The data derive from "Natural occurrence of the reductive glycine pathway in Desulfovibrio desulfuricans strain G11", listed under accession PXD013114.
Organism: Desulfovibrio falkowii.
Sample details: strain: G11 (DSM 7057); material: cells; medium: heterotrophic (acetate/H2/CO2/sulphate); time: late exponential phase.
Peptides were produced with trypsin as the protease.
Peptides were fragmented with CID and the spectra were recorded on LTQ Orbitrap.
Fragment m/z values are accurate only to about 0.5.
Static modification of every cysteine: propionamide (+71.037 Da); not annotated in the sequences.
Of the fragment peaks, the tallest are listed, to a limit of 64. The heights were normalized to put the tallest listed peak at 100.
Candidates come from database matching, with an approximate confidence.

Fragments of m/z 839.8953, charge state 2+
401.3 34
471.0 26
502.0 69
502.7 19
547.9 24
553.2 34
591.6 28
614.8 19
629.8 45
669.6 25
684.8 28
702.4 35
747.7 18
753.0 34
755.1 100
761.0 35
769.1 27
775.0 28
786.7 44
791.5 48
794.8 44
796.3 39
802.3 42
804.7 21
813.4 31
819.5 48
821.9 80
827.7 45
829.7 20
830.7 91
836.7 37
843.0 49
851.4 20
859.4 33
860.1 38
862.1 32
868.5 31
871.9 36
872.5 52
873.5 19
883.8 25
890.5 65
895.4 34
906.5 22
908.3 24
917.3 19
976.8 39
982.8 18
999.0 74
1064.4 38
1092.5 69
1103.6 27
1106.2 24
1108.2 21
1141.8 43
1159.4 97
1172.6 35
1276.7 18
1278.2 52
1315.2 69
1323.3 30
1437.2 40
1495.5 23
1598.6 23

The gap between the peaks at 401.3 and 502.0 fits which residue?
For a gap of 100.7, the match is threonine (T), with residue mass 101.0.

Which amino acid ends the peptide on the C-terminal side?
Arginine, written R.

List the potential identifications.
QIDMVDSGMSITPER
Posterior probability: 99%
Alternatives: -

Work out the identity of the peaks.
401.3 is y_3 +PER, 502.0 is y_4 +T, 890.5 is y_8, 1092.5 is y_10 +DS, 1437.2 is y_13 +DMV, 1064.4 is b_10, 471.0 is b_4-NH3, 1159.4 is b_11-H2O, 702.4 is y_6 or b_6, 830.7 is precursor-H2O 2+

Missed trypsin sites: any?
No site was missed.

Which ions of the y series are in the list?
y3, y4, y8, y10 and y13.

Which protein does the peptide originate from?
ABC transporter substrate-binding protein (Defa_04420, A0ABQ0E5D5), residues 83 to 97.